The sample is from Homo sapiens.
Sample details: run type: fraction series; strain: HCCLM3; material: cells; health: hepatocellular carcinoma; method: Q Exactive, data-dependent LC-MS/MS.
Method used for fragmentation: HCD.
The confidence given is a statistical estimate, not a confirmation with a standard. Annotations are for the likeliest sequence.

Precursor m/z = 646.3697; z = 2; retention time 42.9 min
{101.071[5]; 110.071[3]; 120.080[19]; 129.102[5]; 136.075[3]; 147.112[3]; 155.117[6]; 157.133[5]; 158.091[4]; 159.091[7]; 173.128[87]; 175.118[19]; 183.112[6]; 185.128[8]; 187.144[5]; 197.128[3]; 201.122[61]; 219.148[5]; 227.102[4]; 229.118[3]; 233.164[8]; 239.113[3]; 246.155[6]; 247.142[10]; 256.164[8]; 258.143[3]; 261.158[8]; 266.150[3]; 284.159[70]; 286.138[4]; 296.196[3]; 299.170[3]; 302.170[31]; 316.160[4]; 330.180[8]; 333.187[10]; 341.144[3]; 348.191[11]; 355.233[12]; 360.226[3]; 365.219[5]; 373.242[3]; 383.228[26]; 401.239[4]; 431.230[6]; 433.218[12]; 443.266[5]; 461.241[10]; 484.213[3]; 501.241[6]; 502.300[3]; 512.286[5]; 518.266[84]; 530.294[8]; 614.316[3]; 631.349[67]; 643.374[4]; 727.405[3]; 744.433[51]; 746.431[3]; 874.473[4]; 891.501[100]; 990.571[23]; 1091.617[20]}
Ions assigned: 175.118 is y1 | 246.155 is y2 | 333.187 is y3 | 461.241 is y4 | 518.266 is y5 | 631.349 is y6 | 744.433 is y7 | 891.501 is y8 | 990.571 is y9 | 1091.617 is y10 | 201.122 is b2 | 302.170 is b3 | 401.239 is b4 | 158.091 is y1-NH3 | 316.160 is y3-NH3 | 501.241 is y5-NH3 | 727.405 is y7-NH3 | 874.473 is y8-NH3 | 183.112 is b2-H2O | 284.159 is b3-H2O | 383.228 is b4-H2O | 530.294 is b5-H2O | 643.374 is b6-H2O | 173.128 is a2 | 373.242 is a4 | 219.148 is internal-VF-CO | 233.164 is internal-FL-CO | 247.142 is internal-VF | 261.158 is internal-FL | 299.170 is internal-LGQ | 330.180 is internal-TVF-H2O | 348.191 is internal-TVF | 360.226 is internal-VFL | 101.071 is immonium Q | 120.080 is immonium F
Top hit: SLTVFLLGQSAR (prob. 99%)
PTMs: none
Chemical formula: C58H98N16O17
Intensity explained: 85%
Bonds covered: 10 of 11
Taxon: Homo sapiens
Observed mass: 1290.725 Da
Residues whose order the peaks leave open: S1-L2